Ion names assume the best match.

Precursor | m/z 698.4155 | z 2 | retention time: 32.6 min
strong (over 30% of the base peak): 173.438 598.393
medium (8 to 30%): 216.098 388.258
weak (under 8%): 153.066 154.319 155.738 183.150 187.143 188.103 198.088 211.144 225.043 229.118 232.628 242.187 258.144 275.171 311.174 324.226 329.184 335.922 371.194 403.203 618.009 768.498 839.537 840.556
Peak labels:
188.10  a2
198.09  b2-H2O
216.10  b2
258.14  y2-NH3
275.17  y2
311.17  b3-H2O
329.18  b3
371.19  internal DLAA
388.26  y3
598.39  y5
768.50  y7
839.54  y8
Best match: NTLDLAAVPIIQK
Certainty: high
Mods: none
Elemental formula: C63H110N16O19
Calculated mass: 1394.8133 Da
Precursor mass error: +2.2 ppm
Matched intensity: 41%
Bonds covered: 7 of 12
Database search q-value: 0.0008
Protein's organism: Clostridioides difficile
Order taken from the database: N1-T2, D4-L5, A7-V8, P9-I10, Q12-K13

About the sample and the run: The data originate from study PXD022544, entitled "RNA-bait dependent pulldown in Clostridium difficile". The sample originates from Clostridioides difficile 630. Peptides were produced with trypsin as the protease. Run on Orbitrap Fusion, fragmented with HCD.